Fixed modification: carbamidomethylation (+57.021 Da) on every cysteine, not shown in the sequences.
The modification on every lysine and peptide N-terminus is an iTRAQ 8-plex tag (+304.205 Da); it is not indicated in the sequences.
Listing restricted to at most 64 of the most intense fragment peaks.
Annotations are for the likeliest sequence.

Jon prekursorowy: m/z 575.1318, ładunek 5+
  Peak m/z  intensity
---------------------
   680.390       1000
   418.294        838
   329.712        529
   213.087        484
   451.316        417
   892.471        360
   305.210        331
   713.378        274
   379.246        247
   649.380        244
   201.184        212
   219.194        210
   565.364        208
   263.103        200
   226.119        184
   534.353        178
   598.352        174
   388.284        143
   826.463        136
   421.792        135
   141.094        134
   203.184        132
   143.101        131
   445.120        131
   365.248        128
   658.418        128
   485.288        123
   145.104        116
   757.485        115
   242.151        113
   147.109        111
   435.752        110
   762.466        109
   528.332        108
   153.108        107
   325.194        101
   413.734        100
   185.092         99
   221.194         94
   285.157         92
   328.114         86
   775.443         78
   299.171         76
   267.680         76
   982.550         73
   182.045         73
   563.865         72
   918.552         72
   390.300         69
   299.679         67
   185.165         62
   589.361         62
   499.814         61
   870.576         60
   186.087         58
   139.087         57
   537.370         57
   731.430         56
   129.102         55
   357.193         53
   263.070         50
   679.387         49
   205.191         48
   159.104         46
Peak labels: y1 = 451.316; y2 = 598.352; y2(2+) = 299.679; y3 = 713.378; y3(2+) = 357.193; y4 = 826.463; y4(2+) = 413.734; y6 = 982.550; b1 = 418.294; b2 = 565.364; b3 = 680.390; b5 = 892.471; b8(2+) = 775.443; y2-CH4SO = 534.353; y2-CH4SO(2+) = 267.680; y3-CH4SO = 649.380; y3-CH4SO(2+) = 325.194; y4-CH4SO = 762.466; y6-CH4SO = 918.552; a1 = 390.300; a2 = 537.370; internal QGV = 285.157; internal LQG = 299.171; internal DPD = 328.114; internal PQK = 658.418; internal PQKV = 757.485; internal PQKVL = 870.576; whole tag = 305.210
Assignment: LFDPDPQKVLQGVIDM[Oxidation]K
Match probability: 99%
Other possibilities: none found
Modified residues: oxidation on M16; Formula: C109[13C]21H215N30[15N]3O36S; Matched intensity: 54%; Bonds covered: 10 of 16

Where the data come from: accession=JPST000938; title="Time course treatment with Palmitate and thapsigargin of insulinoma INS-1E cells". The biological material was derived from Rattus rattus. The protein sample was treated with trypsin for digestion. The instrument in this experiment was LTQ Orbitrap Velos; ions were fragmented by HCD.